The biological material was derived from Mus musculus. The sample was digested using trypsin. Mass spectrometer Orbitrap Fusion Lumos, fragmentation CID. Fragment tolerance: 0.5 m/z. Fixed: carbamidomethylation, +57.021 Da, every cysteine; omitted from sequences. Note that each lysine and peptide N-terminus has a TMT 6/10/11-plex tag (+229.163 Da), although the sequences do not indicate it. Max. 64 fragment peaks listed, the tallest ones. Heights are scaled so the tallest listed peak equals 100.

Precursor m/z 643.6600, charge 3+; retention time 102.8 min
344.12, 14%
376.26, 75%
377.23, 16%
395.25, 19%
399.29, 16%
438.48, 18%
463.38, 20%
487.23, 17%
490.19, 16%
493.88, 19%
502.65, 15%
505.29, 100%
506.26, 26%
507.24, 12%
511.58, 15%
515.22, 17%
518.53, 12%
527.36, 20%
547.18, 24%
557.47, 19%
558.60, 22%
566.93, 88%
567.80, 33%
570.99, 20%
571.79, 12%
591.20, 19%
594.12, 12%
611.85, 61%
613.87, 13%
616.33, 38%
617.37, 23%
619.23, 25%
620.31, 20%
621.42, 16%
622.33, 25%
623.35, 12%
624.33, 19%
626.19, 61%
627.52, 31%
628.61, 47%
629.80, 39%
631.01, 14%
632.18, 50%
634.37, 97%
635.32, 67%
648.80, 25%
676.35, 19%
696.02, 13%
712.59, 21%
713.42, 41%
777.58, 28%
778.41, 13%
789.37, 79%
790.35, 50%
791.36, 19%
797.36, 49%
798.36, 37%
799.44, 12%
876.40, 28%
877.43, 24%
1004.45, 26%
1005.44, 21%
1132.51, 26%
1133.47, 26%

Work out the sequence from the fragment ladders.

At charge 3+, a precursor m/z of 643.6600 gives a neutral mass of 1927.958 Da.

y ladder (C-terminus first), start = water + proton (19.018):
y1 376.26: +357.24 = K(+229.16)
y2 505.29: +129.03 = E
y3 634.37: +129.08 = E
y4 797.36: +162.99 = Y
Subtract the last y ion from the whole peptide (MH+): 1131.61 = a stretch of undetermined residues

Stepping through the b ions from the N-terminus, beginning from a proton (1.007):
b2 490.19: +489.18 = a gap that fits E + M, or F + L/I, or L/I + M(+15.99), or P + Y, after taking off the terminal +229.16 (order open)
b3 619.23: +129.04 = E
b4 676.35: +57.12 = G
b5 789.37: +113.02 = L/I
b6 876.40: +87.03 = S
b7 1004.45: +128.05 = Q
b8 1132.51: +128.06 = Q

The steps fix <489.18>EGLSQQYEEK, where a mass stands for residues that they leave open. Any L could be I.

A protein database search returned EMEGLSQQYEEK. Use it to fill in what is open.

489.18 = [TMT6plex]-EM (calculated 489.246)
Whole peptide: calculated 1927.960 Da, measured 1927.958.

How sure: very high
Annotation: y2 505.29, y3 634.37, b8²⁺ 566.93, b5 789.37, y1 376.26, b5+i 790.35, y4 797.36, y8²⁺ 627.52, b11²⁺ or y11-NH3²⁺ 777.58, b6 876.40, y2+i 506.26, b8 1132.51, b7 1004.45, b9²⁺ 648.80, b3 619.23, y6²⁺ 527.36, y7²⁺ 570.99, y5²⁺ 463.38, b4 676.35, a3 591.20, b7-H2O²⁺ 493.88, y2-H2O 487.23, b2 490.19, y1+i 377.23, y4²⁺ 399.29, b7²⁺ 502.65